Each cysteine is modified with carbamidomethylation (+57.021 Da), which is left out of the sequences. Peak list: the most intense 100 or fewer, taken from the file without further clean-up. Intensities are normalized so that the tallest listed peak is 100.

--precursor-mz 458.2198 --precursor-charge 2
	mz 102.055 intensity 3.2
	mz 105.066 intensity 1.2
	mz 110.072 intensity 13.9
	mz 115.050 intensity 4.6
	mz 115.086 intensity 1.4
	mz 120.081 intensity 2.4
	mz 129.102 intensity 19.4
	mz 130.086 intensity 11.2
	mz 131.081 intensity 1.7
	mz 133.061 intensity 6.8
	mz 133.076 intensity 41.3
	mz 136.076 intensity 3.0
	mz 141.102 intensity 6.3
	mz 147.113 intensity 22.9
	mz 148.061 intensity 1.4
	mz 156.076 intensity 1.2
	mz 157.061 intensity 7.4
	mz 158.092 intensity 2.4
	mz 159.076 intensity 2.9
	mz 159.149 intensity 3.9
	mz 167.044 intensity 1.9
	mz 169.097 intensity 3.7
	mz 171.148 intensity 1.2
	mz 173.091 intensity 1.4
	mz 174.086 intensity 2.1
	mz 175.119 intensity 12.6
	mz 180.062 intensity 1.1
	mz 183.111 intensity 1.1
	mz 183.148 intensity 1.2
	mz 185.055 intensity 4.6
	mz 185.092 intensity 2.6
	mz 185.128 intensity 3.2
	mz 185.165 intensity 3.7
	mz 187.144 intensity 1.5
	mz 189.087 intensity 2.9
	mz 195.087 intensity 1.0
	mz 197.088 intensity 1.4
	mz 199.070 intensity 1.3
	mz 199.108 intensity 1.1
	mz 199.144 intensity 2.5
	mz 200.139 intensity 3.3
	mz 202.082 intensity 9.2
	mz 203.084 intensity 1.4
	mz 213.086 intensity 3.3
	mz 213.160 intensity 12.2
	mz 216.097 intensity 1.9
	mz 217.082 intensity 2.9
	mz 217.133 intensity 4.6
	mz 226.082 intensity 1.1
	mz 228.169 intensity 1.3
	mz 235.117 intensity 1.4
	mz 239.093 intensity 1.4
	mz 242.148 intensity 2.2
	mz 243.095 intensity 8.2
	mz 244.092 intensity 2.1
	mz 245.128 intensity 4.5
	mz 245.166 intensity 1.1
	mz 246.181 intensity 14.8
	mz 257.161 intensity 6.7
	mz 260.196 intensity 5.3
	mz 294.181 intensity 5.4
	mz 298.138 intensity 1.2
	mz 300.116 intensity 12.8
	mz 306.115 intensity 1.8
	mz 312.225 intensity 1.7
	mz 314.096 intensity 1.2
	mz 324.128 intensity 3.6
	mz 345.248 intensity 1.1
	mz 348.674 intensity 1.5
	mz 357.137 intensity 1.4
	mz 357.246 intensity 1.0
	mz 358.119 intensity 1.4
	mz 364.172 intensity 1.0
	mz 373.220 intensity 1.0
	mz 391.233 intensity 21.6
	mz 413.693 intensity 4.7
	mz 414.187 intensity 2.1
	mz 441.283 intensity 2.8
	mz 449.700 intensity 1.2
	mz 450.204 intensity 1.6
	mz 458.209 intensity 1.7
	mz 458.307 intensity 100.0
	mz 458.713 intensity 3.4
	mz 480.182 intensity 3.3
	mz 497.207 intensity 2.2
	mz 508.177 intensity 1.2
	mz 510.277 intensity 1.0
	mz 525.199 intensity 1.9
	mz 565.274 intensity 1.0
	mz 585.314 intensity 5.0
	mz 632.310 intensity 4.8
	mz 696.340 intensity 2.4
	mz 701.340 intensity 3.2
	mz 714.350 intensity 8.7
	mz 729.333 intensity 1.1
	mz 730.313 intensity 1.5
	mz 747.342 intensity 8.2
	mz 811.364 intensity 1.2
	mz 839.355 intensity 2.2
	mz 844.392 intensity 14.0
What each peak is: 102.055: imm(E), 110.072: imm(H), 120.081: imm(F), 129.102: y1-H2O, 130.086: y1-NH3, 147.113: y1, 174.086: a2, 185.055: b2-NH3, 202.082: b2, 203.084: b2 isotope, 294.181: y2, 314.096: b3-NH3, 324.128: EGH internal, 348.674: y6-H2O++, 391.233: y3, 508.177: b5-NH3, 585.314: y5, 696.340: y6-H2O, 714.350: y6, 811.364: y7-NH3
Putative IDs:
#1 SNEGHPFK	0.98
Elemental formula: C40H58N12O13; Theoretical neutral mass: 914.4246 Da; Precursor error: +0.5 ppm; Intensity explained: 26%; Protein: Reticulon (rtn3, A0A8M9PNQ3); Residues: 989-996

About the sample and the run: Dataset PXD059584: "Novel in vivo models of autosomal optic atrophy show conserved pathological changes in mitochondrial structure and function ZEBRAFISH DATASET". Organism(s): Danio rerio. The protein sample was treated with trypsin for digestion. Data acquired on Q Exactive. Peaks come from MaxQuant's processed lists, in which most multiply charged fragments are given as 1+.